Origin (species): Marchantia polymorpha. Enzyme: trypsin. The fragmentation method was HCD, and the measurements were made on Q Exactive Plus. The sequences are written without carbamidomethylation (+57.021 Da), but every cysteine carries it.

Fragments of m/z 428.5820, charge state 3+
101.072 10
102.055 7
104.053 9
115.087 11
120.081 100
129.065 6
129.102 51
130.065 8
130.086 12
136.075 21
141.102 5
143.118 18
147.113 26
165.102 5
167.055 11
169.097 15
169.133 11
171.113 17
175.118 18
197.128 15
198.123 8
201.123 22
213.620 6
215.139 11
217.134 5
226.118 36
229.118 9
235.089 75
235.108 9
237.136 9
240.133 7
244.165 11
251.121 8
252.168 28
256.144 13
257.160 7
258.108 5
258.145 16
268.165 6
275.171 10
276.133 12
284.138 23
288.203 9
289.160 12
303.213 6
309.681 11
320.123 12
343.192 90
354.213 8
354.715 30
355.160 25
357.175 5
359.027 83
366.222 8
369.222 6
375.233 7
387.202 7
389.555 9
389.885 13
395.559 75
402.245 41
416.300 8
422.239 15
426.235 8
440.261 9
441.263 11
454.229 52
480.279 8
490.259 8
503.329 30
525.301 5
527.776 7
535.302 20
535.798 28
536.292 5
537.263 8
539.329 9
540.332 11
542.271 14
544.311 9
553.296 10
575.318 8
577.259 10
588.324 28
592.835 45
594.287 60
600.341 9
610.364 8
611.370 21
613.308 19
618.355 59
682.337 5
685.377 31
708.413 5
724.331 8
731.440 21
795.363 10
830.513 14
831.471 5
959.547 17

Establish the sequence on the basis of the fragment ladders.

Since the precursor at m/z 428.5820 has charge 3+, its neutral mass is 1282.724 Da.

The y ions, taken from the C-terminus, build up from water plus a proton (19.018):
y1 147.113: +128.095 = K
y2 303.213: +156.100 = R
y3 416.300: +113.087 = L/I
y4 503.329: +87.029 = S
y5 618.355: +115.026 = D
y6 731.440: +113.085 = L/I
y7 830.513: +99.073 = V
y8 959.547: +129.034 = E
Last y ion to MH+: 324.18 = a gap that this step does not resolve

b ladder, starting at 1.007 for a proton, read from the N-terminus:
b2 197.128: +196.121 = a gap, perhaps P + V
b4 454.229: +257.101 = a gap, perhaps A + W, or C(+57.02) + P, or E + Q
b5 553.296: +99.067 = V

Joining the ladders at b 197.128 and y 959.547: 128.06 = Q

These singly charged ions give only part of the sequence: <gap 196.121>QEVLDSLRK. Leu and Ile weigh the same, so both are written L.

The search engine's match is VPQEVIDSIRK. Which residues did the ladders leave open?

The gap of 196.121 is VP, calculated 196.121.
Peptide mass: 1282.725 Da (calculated).

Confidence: secure
Assignments: 101.072: imm Q | 102.055: imm E | 129.102: y1-H2O | 130.086: y1-NH3 | 147.113: y1 | 169.133: a2 | 197.128: b2 | 252.168: y4 2+ | 303.213: y2 | 309.681: y5 2+ | 355.160: internal PQE | 357.175: internal QEV | 366.222: y6 2+ | 395.559: y10 3+ | 416.300: y3 | 426.235: a4 | 454.229: b4 | 480.279: y8 2+ | 503.329: y4 | 525.301: a5 | 535.302: y9-H2O 2+ | 535.798: y9-NH3 2+ | 544.311: y9 2+ | 553.296: b5 | 592.835: y10 2+ | 600.341: y5-H2O | 618.355: y5 | 682.337: internal PQEVID | 731.440: y6 | 830.513: y7 | 959.547: y8